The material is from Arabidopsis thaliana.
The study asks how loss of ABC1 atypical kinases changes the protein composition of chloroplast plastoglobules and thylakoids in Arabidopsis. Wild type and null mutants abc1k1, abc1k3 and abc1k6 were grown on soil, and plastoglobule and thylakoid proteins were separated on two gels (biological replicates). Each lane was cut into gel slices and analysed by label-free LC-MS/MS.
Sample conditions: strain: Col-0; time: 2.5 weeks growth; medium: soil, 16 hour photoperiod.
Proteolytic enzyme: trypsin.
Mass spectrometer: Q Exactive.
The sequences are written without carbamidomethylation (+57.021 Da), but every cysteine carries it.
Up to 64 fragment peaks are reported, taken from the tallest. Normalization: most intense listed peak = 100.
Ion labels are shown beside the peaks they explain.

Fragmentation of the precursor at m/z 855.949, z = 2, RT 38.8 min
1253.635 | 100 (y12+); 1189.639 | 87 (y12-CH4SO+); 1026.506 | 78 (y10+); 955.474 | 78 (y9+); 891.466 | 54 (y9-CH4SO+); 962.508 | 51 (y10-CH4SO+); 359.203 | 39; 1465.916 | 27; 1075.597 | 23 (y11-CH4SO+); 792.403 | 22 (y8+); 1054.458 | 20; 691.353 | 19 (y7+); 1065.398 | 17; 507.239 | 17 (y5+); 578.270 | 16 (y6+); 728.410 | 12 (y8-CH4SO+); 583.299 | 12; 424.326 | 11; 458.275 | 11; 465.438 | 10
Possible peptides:
#1 STVAVNLAYTLAGM(ox)GAR	0.90
Calculated monoisotopic mass: 1709.8771 Da; Share of listed intensity explained: 79%; Bond coverage: 7 of 16; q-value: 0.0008; Protein match: Fe-S cluster assembly factor HCF101, chloroplastic (HCF101, Q6STH5); Protein positions: 191-207; Taxon: Arabidopsis thaliana; Precursor neutral mass: 1709.883 Da